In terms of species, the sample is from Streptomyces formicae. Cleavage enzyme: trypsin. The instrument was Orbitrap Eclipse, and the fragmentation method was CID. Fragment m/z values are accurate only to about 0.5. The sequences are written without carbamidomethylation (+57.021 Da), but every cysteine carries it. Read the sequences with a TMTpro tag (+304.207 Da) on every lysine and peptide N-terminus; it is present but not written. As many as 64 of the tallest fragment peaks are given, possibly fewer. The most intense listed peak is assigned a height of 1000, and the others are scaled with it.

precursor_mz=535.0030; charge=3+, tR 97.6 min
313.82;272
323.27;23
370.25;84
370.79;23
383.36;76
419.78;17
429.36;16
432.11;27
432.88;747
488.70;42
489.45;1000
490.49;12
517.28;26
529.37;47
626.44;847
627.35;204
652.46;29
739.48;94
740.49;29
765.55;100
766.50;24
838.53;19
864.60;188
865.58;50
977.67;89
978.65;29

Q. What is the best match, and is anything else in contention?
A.
- IAYLVLPPSLGR (99%)

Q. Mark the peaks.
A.
529.37 y5
626.44 y6
313.82 y6++
739.48 y7
370.25 y7++
838.53 y8
652.46 b3
765.55 b4
383.36 b4++
864.60 b5
432.88 b5++
977.67 b6
489.45 b6++ or b2
627.35 y6 isotope
740.49 y7 isotope
766.50 b4 isotope
865.58 b5 isotope
978.65 b6 isotope

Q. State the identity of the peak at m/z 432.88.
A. Ion b5++ is the peak at m/z 432.88: the first 5 residues (IAYLV), charge 2+.

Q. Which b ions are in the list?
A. b3, b4, b5 and b6.

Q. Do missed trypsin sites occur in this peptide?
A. Zero missed sites.

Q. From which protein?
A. DNA-directed RNA polymerase specialized sigma24 family protein (KY5_2215, A0A291Q6W4), residues 48 to 59; it is shared, with other genes numbering 1.